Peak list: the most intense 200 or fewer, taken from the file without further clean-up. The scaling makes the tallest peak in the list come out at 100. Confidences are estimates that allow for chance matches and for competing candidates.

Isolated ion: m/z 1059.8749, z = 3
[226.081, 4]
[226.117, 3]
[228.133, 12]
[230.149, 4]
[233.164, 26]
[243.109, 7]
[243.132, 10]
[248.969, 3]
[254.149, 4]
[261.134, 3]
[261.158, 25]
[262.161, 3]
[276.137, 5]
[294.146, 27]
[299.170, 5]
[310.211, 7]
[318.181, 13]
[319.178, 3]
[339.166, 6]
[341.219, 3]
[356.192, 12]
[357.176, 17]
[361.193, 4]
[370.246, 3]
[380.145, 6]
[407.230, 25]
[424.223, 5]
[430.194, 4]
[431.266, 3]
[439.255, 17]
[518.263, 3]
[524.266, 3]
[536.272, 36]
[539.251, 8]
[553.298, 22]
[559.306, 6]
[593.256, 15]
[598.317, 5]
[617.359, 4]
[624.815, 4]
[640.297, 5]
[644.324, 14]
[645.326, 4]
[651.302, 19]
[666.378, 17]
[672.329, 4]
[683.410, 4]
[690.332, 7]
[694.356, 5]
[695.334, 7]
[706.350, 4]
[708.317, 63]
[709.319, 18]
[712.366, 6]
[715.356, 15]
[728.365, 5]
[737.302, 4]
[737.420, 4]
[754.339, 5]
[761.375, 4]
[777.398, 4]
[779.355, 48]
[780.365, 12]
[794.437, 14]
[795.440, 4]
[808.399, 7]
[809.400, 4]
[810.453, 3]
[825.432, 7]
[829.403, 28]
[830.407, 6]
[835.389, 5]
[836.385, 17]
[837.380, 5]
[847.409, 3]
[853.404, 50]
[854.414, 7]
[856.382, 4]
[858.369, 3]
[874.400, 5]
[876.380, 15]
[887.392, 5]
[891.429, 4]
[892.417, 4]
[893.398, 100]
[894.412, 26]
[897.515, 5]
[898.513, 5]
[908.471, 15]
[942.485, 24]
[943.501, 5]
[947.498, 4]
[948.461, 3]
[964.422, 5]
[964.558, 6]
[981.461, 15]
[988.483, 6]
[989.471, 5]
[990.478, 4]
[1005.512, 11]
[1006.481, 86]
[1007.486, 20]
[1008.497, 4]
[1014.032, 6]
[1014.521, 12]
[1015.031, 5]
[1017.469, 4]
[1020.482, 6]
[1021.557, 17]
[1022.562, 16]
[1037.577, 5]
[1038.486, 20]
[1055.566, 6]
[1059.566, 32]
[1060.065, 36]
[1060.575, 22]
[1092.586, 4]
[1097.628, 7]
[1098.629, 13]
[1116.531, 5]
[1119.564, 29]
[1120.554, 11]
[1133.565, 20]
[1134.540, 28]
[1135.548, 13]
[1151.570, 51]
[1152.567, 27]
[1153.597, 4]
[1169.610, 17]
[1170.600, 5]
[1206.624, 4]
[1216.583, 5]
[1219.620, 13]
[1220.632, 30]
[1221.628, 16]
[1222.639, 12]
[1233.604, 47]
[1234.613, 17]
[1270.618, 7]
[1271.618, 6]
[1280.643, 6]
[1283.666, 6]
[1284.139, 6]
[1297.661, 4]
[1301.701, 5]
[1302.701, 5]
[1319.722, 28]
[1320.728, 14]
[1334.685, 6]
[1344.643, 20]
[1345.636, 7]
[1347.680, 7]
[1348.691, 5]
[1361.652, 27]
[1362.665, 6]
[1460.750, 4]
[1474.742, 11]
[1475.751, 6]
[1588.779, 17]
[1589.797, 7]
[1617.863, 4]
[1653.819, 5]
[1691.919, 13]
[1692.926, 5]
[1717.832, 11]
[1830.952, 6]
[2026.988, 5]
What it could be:
1. FLYDTNVGAGLPVIENLQNLLNAGDELM[+15.9949]K, 99%
PTMs: oxidation on M28; Elemental formula: C141H225N35O46S; Monoisotopic mass: 3176.6064 Da; Error: -1.1 ppm; Source protein: Bifunctional aspartokinase/homoserine dehydrogenase 1 (thrA, P00561); Species: Escherichia coli; Measured neutral mass: 3176.603 Da; Residues whose order the peaks leave open: F1-L2, G8-A9, P12-V13, M28-K29
Assignments: y2 +M[+15.9949]K = 294.146, y3 +L = 407.230, y4 +E = 536.272, y5 +D = 651.302, y6 +G = 708.317, y7 +A = 779.355, y8 +N = 893.398, y9 +L = 1006.481, y10 +L = 1119.564, y11 +N = 1233.604, y12 +Q = 1361.652, y13 +L = 1474.742, y14 +N = 1588.779, y15 +E = 1717.832, y18^2+ +PVI = 1014.032, b2 +FL = 261.158, b3 +Y = 424.223, b4 +D = 539.251, b5 +T = 640.297, b6 +N = 754.339, b7 +V = 853.404, b9 +GA = 981.461, b10 +G = 1038.486, b11 +L = 1151.570, b13 +PV = 1347.680, b14 +I = 1460.750, y2-CH4SO = 230.149, y2-H2O = 276.137, y4-H2O = 518.263, y6-CH4SO = 644.324, y7-CH4SO = 715.356, y8-CH4SO = 829.403, y8-NH3 = 876.380, y9-CH4SO = 942.485, y9-H2O = 988.483, y9-NH3 = 989.471, y10-CH4SO = 1055.566, y11-CH4SO = 1169.610, y11-NH3 = 1216.583, y12-CH4SO = 1297.661, y12-NH3 = 1344.643, y12-H2O^2+ = 672.329, y18-NH3^2+ = 1005.512, b6-NH3 = 737.302, b7-H2O = 835.389, b7-NH3 = 836.385, b8-H2O = 892.417, b9-NH3 = 964.422, b10-H2O = 1020.482, b11-H2O = 1133.565, b11-NH3 = 1134.540, a2 = 233.164, NL internal = 228.133, QN internal = 243.109, IE internal = 243.132, LNA internal = 299.170, LPV internal = 310.211, IEN-H2O internal = 339.166, NLL internal = 341.219, NLQ internal = 356.192, IEN internal = 357.176, YDT internal = 380.145, DTNV internal = 430.194, PVIE internal = 439.255, PVIEN internal = 553.298, PVIENL internal = 666.378, b2 M+1 = 262.161, y6-CH4SO M+1 = 645.326, y6 M+1 = 709.319, y7 M+1 = 780.365, y8-CH4SO M+1 = 830.407, b7 M+1 = 854.414, y9-NH3 M+1 = 990.478, y9 M+1 = 1007.486, y9 M+2 = 1008.497, b11-NH3 M+1 = 1135.548, b11 M+1 = 1152.567, y11 M+1 = 1234.613, y12-NH3 M+1 = 1345.636, b13 M+1 = 1348.691, y12 M+1 = 1362.665, y13 M+1 = 1475.751

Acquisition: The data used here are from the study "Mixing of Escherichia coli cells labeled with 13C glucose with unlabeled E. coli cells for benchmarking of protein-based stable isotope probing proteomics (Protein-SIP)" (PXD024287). Source organism: Escherichia coli. Recorded for this sample: strain: K-12; material: cell pellet; medium: M9 minimal medium with glucose. Enzyme used for proteolysis: trypsin. Which instrument and fragmentation? Q Exactive Plus and HCD.